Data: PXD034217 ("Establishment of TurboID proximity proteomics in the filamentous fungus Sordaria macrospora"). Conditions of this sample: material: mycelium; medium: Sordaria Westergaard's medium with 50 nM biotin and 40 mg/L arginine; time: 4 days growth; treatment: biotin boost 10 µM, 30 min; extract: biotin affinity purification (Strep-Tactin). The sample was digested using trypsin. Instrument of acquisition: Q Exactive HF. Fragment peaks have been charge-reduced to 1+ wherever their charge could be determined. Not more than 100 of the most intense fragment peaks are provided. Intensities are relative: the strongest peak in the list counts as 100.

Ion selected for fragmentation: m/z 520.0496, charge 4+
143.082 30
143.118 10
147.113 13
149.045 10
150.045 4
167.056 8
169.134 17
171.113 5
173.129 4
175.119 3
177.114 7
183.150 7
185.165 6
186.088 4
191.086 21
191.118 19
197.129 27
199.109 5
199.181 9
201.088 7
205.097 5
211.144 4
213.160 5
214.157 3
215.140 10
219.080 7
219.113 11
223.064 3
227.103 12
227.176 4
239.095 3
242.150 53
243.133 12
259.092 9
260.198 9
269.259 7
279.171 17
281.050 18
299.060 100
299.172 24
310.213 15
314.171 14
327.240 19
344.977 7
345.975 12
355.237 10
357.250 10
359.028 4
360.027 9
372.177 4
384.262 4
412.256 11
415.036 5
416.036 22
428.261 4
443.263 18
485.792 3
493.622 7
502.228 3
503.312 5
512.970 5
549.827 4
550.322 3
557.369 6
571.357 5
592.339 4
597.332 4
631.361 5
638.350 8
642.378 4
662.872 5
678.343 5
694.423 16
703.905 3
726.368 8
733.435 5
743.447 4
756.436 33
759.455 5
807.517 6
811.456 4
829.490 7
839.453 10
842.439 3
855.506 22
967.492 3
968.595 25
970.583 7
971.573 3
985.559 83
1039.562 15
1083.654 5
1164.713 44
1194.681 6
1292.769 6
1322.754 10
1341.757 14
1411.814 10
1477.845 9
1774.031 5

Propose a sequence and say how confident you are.
LGQLPEFGAPVIVGQKPAQK
Confidence: 99%

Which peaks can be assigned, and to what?
  143.118 a2
  147.113 y1
  171.113 b2
  299.172 b3
  310.213 internal-PVI
  384.262 a4
  412.256 b4
  428.261 y8^2+
  443.263 y4
  502.228 internal-PEFGA
  571.357 y5
  638.350 b6
  756.436 y7
  842.439 b8
  855.506 y8
  968.595 y9
  1164.713 y11
  1292.769 y13